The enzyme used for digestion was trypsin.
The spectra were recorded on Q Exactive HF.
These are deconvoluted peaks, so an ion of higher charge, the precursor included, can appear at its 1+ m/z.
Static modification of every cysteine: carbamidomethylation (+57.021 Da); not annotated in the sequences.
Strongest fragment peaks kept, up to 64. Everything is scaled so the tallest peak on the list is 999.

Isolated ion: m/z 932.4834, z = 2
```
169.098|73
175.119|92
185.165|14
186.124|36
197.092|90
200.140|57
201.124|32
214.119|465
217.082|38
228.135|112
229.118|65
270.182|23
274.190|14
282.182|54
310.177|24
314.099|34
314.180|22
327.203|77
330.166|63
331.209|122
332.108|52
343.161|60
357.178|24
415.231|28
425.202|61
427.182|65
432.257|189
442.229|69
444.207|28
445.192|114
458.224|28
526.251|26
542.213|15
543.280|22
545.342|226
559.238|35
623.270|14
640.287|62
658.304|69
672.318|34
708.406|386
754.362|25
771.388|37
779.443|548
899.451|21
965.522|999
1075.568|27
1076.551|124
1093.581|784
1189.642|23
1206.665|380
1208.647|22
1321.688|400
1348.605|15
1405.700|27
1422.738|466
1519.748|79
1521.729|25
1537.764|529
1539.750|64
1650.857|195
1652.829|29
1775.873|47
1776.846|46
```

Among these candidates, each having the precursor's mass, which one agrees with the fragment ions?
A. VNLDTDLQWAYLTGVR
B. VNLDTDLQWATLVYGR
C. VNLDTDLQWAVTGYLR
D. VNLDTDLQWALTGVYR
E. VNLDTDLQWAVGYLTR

Candidate A: VNLDTDLQWAYLTGVR. Matched b and y ions per candidate: 21 for A, 17 for B, 17 for C, 17 for D and 17 for E.

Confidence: confident, 99%
What each peak is: 175.119 y1, 186.124 a2, 197.092 b2-NH3, 200.140 int(NL-CO), 201.124 int(LD-CO), 214.119 b2, 217.082 int(DT), 228.135 int(NL), 229.118 int(LD), 274.190 y2, 310.177 b3-NH3, 314.099 int(DTD-H2O), 314.180 y3-NH3, 327.203 b3, 330.166 int(LDT), 331.209 y3, 332.108 int(DTD), 343.161 int(NLD), 357.178 int(DLQ), 415.231 y4-NH3, 425.202 b4-NH3, 432.257 y4, 442.229 b4, 444.207 int(NLDT), 445.192 int(LDTD), 458.224 int(TDLQ), 526.251 b5-NH3, 543.280 b5, 545.342 y5, 658.304 b6, 708.406 y6, 754.362 b7-NH3, 771.388 b7, 779.443 y7, 899.451 b8, 965.522 y8, 1075.568 y9-H2O, 1076.551 y9-NH3, 1093.581 y9, 1189.642 y10-NH3, 1206.665 y10, 1321.688 y11, 1405.700 y12-NH3, 1422.738 y12, 1519.748 y13-H2O, 1537.764 y13, 1650.857 y14